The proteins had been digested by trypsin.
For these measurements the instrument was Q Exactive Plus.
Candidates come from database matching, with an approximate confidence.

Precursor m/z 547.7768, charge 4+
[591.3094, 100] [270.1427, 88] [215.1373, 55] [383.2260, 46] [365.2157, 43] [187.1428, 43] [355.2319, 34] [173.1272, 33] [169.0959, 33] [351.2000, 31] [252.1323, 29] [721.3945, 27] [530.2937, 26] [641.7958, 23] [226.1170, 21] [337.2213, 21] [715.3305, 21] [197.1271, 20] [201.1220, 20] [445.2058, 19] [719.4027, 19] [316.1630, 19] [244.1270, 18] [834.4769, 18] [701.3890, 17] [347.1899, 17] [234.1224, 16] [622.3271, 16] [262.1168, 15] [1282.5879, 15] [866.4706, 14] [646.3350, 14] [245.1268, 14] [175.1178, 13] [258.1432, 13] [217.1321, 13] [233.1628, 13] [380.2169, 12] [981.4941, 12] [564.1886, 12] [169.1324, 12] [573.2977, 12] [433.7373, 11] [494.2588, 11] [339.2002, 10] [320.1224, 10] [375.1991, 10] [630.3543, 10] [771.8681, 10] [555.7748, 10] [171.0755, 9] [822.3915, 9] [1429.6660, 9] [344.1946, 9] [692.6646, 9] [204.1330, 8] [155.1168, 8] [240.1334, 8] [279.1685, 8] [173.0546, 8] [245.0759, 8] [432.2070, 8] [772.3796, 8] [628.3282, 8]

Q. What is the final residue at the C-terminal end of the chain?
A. Lysine (K).

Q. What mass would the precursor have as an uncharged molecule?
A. Result 2187.078 Da; calc: (m/z − 1.00728) × 4.

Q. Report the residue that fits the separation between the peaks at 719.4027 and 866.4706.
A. The separation is 147.0679, consistent with phenylalanine (F) at residue mass 147.0684.

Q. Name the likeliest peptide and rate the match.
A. LSTDKTLFGDEDFKPFAEK
Est. probability: 0.99

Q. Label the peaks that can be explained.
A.
- a2, 173.1272
- b2, 201.1220
- y2-18, 258.1432
- internal PFA, 316.1630
- internal FGD, 320.1224
- y3, 347.1899
- y6-18^2, 351.2000
- b7^2, 380.2169
- internal STDK, 432.2070
- y7^2, 433.7373
- internal PFAE, 445.2058
- y4, 494.2588
- y9^2, 555.7748
- y5-18, 573.2977
- y5, 591.3094
- b6-18, 628.3282
- y11^2, 641.7958
- b6, 646.3350
- y6-18, 701.3890
- y12^2, 715.3305
- y6, 719.4027
- y13^2, 771.8681
- y14^2, 822.3915
- y7, 866.4706
- y8, 981.4941
- y11, 1282.5879
- y12, 1429.6660
Probable co-eluting peptide: NFIVAASFAR, charge 2, m/z 548.30; its peaks: y1 175.1178, b2 262.1168, b3 375.1991, y6 622.3271, y7 721.3945, y8 834.4769